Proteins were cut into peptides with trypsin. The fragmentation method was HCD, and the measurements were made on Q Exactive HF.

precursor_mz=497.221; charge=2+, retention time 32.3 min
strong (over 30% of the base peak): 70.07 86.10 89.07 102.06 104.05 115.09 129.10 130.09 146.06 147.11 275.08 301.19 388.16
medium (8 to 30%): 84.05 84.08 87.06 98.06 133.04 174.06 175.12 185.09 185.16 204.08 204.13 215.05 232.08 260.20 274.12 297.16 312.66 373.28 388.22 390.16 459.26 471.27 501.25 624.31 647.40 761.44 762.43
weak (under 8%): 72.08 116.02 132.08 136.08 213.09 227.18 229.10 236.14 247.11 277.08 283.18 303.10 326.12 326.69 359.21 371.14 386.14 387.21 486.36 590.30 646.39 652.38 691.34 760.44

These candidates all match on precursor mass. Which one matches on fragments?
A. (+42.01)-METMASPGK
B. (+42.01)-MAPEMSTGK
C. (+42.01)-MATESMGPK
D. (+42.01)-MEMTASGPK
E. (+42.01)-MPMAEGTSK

A: (+42.01)-METMASPGK. Matched b and y fragment ions: 9 for A, 3 for B, 3 for C, 7 for D and 2 for E.

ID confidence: 99%
Fragment matches: immonium P at 70.07; immonium E-H2O at 84.05; immonium K-NH3 at 84.08; immonium E at 102.06; immonium M at 104.05; y(1)-H2O at 129.10; y(1)-NH3 at 130.09; a(1) at 146.06; y(1) at 147.11; b(1) at 174.06; y(2) at 204.13; y(3)-H2O at 283.18; y(3) at 301.19; b(2) at 303.10; b(3)-H2O at 386.14; y(4) at 388.22; y(5) at 459.26; y(6) at 590.30; y(7) at 691.34
Probable co-eluting peptide: AC(+57.02)NC(+57.02)LLLK, 2+, precursor 496.26. Ions: b(2) at 232.08; y(2) at 260.20; y(3) at 373.28; y(4) at 486.36; y(5) at 646.39; y(6) at 760.44